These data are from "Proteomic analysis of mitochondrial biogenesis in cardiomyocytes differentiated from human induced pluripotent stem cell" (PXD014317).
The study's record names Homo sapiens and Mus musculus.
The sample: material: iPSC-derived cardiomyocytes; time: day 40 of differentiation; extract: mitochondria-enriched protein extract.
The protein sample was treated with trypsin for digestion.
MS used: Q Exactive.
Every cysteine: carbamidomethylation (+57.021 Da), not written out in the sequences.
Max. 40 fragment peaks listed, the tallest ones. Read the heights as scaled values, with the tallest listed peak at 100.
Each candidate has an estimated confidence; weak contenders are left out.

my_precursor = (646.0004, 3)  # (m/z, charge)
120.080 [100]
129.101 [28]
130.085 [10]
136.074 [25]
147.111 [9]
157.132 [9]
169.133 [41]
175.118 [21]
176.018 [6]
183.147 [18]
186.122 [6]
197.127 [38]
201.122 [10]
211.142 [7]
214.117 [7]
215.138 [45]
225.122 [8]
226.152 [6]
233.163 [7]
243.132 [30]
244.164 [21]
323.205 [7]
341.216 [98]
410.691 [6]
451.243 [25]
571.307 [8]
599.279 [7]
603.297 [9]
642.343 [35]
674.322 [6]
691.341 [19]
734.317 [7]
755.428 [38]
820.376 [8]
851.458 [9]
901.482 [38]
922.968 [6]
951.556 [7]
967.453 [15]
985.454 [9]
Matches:
  QWHLEGSFPVLATEPPK, high
Modified residues: none
Theoretical neutral mass: 1934.9890 Da
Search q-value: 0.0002
Protein's organism: Homo sapiens
Neutral mass: 1934.979 Da
Order not shown by the fragments: Q1-F8, P9-V10, T13-E14
Matched peaks: 147.111 (y1), 244.164 (y2), 341.216 (y3), 571.307 (y5), 642.343 (y6), 755.428 (y7), 951.556 (y9), 985.454 (b8), 129.101 (y1-H2O), 130.085 (y1-NH3), 226.152 (y2-H2O), 323.205 (y3-H2O), 734.317 (b6-NH3), 820.376 (b7-H2O), 410.691 (b7-H2O++), 967.453 (b8-H2O), 169.133 (internal-PV-CO), 197.127 (internal-PV), 215.138 (internal-LE-CO), 225.122 (internal-LE-H2O), 243.132 (internal-LE), 120.080 (F immonium)